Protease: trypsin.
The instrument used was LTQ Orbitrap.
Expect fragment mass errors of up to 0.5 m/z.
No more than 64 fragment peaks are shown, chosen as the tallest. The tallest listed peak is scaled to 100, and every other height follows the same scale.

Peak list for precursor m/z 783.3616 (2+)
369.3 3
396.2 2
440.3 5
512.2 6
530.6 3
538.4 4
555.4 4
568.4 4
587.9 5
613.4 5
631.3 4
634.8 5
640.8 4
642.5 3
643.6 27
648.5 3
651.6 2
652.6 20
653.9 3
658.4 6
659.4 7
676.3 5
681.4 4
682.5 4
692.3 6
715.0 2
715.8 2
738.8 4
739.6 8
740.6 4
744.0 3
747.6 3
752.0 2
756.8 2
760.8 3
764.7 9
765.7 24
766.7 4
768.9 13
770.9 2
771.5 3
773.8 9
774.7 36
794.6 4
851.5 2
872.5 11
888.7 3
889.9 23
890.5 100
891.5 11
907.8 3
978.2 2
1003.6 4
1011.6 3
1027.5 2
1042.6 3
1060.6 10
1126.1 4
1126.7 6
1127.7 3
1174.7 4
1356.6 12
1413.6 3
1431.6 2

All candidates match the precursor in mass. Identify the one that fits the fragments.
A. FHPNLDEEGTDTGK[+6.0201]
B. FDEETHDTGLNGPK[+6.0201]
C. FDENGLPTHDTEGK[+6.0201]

C, sequence FDENGLPTHDTEGK[+6.0201]. The number of matched b and y ions is 2 for A, 6 for B and 16 for C.

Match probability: 99%
Interpreted peaks:
440.3: y(4)
555.4: y(5)
587.9: y(11)^2
643.6: y(12)-H2O^2
652.6: y(12)^2
658.4: b(6)-H2O
659.4: b(6)-NH3
676.3: b(6)
692.3: y(6)
774.7: precursor-H2O^2
872.5: y(8)-H2O
890.5: y(8)
891.5: y(8) 13C
1003.6: y(9)
1011.6: b(9)
1042.6: y(10)-H2O
1060.6: y(10)
1174.7: y(11)
1356.6: b(12)
1413.6: b(13)